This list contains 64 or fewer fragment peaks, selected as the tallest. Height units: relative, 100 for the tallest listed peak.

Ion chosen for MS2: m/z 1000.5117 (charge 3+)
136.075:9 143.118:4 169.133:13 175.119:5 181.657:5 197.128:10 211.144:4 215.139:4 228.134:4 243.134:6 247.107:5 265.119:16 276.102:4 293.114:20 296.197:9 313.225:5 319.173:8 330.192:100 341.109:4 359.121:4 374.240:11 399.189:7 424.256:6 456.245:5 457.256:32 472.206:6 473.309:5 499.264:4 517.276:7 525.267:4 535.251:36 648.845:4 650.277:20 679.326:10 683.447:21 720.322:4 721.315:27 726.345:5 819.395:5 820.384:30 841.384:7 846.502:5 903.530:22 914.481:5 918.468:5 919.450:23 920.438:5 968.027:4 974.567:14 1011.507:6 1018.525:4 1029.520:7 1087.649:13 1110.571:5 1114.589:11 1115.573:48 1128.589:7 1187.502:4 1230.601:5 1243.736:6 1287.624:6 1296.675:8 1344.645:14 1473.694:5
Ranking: {"AVGIDLGTTNSVVSVLEGGDPVVVAN(+0.98)SEGSR": 0.99}
Mods: deamidation on N26 | Error: +1.3 ppm | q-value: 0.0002 | From protein: Chaperone protein DnaK (dnaK, P9WMJ9) | Residues: 4-34 | Observed mass: 2998.513 Da | Order taken from the database: A1-G3, I4-D5, L6-S11, V13-L16, S27-E28, G29-S30
Fragment assignments: 175.12 [y1], 319.17 [y3], 535.25 [y5], 650.28 [y6], 721.32 [y7], 820.38 [y8], 919.45 [y9], 1018.53 [y10], 1115.57 [y11], 1230.60 [y12], 1287.62 [y13], 1344.65 [y14], 1473.69 [y15], 228.13 [b3], 456.25 [b5], 1029.52 [b11], 1128.59 [b12], 1011.51 [b11-H2O], 1110.57 [b12-H2O], 1296.68 [b14-H2O], 143.12 [a2], 296.20 [int(PVV)], 359.12 [int(EGGD)]

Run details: This one is from Mycobacterium tuberculosis H37Rv. The peptides result from digestion with trypsin. The data come from Orbitrap Eclipse.